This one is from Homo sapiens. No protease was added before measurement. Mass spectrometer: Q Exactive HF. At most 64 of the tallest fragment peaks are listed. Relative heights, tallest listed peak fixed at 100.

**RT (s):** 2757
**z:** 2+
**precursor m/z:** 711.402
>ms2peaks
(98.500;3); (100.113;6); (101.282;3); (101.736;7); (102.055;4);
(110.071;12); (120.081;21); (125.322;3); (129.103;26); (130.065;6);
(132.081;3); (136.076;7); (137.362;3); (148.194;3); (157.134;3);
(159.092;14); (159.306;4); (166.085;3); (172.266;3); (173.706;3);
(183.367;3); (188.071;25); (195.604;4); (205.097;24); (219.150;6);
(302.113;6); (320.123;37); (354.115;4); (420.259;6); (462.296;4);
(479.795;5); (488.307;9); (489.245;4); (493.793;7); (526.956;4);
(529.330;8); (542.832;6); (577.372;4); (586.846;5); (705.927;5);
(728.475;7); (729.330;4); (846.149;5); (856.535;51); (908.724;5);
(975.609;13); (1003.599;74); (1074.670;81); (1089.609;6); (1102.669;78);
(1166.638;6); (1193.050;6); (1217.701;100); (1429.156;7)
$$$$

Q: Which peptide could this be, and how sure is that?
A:
* KTKRTIQFVDW (very strong, 99%)

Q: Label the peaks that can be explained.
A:
- imm. F, 120.081
- imm. W, 159.092
- y1, 205.097
- y2-18, 302.113
- y2, 320.123
- b7-17(2+), 420.259
- b8-17(2+), 493.793
- b9-18(2+), 542.832
- b6, 728.475
- b7, 856.535
- a8, 975.609
- b8, 1003.599
- a9, 1074.670
- b9, 1102.669
- b10, 1217.701

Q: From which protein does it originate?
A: Tubulin alpha-1A chain (TUBA1A, Q71U36), residues 336 to 346; the same sequence is also encoded elsewhere (other genes: 4).